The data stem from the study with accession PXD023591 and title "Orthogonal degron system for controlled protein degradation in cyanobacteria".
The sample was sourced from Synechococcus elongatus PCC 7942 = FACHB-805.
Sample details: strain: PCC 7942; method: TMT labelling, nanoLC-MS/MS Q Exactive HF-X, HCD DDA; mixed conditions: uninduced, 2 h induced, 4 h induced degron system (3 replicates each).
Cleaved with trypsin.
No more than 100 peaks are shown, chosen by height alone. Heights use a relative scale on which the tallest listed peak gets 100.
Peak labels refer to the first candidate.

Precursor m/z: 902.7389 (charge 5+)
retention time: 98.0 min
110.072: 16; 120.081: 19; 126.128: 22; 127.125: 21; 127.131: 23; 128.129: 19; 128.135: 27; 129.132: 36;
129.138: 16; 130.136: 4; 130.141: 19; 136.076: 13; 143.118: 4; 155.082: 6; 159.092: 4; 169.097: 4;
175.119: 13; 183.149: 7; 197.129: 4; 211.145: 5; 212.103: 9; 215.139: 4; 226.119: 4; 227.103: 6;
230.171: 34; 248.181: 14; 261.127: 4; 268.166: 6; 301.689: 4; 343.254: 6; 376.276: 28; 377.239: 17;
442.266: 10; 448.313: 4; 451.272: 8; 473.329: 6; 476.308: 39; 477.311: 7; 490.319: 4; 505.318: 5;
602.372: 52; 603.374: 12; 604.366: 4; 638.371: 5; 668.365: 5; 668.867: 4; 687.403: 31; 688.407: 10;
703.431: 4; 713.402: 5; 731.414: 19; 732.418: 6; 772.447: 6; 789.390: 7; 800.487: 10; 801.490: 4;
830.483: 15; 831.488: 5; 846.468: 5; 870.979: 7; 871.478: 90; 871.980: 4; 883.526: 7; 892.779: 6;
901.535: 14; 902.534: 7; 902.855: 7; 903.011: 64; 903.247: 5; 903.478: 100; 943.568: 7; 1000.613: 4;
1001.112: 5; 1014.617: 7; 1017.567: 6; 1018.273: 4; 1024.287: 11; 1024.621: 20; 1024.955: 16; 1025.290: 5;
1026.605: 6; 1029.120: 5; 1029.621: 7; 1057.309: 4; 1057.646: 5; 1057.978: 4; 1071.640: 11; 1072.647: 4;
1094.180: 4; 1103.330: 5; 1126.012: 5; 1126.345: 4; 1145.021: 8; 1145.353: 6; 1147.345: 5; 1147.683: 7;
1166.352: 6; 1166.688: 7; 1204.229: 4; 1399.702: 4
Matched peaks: y3 at 602.37; b2 at 476.31; tag reporter at 129.13; intact tag at 230.17; b4 at 687.40; y1 at 376.28; tag reporter at 128.14; tag reporter at 127.13; tag reporter at 126.13; tag reporter at 127.13; b24^3+ isotope at 1024.62; tag reporter at 128.13; tag reporter at 130.14; y4 at 731.41; Imm-F at 120.08; b1 at 377.24; tag reporter at 129.14; Imm-H at 110.07; b24^3+ 2nd isotope at 1024.96; y5 at 830.48; y3 isotope at 603.37; b24^3+ at 1024.29; b8 at 1071.64; b4 isotope at 688.41; b5 at 800.49; int(NITI) at 442.27; int(PN) at 212.10; b7 at 1014.62; b2 isotope at 477.31; b6-H2O at 883.53; y6 at 943.57; int(PL-CO) at 183.15; y7-CH4SO at 1026.61; y4 isotope at 732.42; int(EP) at 227.10; int(GP) at 155.08; int(IGP) at 268.17; y5 isotope at 831.49; y4-H2O at 713.40; b25^3+ isotope at 1057.65; b24^3+ 3rd isotope at 1025.29; y2 at 505.32; int(PL) at 211.15; b25^3+ 2nd isotope at 1057.98; a2 at 448.31; b8 isotope at 1072.65; tag reporter at 130.14; y3^2+ at 301.69; int(VP) at 197.13; b25^3+ at 1057.31; int(IT) at 215.14; int(LM[Oxidation]) at 261.13; b5 isotope at 801.49
Putative IDs: {"[TMT6plex]-FVPNITIGPLIVEALRPVTQK[TMT6plex]PLDVHLM[Oxidation]IVEPEK[TMT6plex]": "very likely"}
PTMs: a TMT 6/10/11-plex tag on the N-terminus, a TMT 6/10/11-plex tag on K21, oxidation on M28 and a TMT 6/10/11-plex tag on K34
Elemental formula: C201[13C]12H353N46[15N]3O54S
Monoisotopic mass: 4508.6417 Da
Precursor mass error: +3.6 ppm
Residues whose order the peaks leave open: P3-N4, T6-I7, P9-D24, H26-M28